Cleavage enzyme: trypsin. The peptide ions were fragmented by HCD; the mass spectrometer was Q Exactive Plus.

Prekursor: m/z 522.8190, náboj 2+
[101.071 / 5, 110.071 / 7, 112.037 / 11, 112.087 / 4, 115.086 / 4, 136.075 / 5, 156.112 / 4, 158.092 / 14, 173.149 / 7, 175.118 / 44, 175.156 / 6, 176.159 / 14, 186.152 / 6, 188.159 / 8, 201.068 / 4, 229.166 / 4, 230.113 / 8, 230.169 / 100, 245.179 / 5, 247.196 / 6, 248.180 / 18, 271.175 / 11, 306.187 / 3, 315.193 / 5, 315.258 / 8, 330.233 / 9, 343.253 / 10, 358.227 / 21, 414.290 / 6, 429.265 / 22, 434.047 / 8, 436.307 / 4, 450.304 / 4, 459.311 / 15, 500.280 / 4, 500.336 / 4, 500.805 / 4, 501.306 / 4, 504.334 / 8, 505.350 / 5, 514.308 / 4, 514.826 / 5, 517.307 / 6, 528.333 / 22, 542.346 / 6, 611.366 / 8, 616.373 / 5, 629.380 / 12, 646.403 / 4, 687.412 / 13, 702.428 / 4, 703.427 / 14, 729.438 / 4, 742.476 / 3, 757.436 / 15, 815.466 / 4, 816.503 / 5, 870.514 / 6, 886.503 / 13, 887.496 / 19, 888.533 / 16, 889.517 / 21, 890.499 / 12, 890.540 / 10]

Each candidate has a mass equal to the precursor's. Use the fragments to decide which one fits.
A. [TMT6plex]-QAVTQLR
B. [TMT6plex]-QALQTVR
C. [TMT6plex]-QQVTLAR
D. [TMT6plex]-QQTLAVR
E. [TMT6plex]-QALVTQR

Which one? A, [TMT6plex]-QAVTQLR. b and y ions matched in the spectrum: 10 for A, 7 for B, 4 for C, 4 for D and 8 for E.

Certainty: near certain, 99%
Peaks accounted for:
- 101.071: Q immonium
- 112.087: R-NH3 immonium
- 158.092: y1-NH3
- 175.118: y1
- 230.169: whole tag
- 271.175: y2-NH3
- 330.233: a1
- 358.227: b1
- 429.265: b2
- 500.280: y4-NH3
- 500.336: a3
- 514.308: precursor-NH3 2+
- 517.307: y4
- 528.333: b3
- 611.366: b4-H2O
- 616.373: y5
- 629.380: b4
- 687.412: y6
- 729.438: a5
- 757.436: b5
- 870.514: b6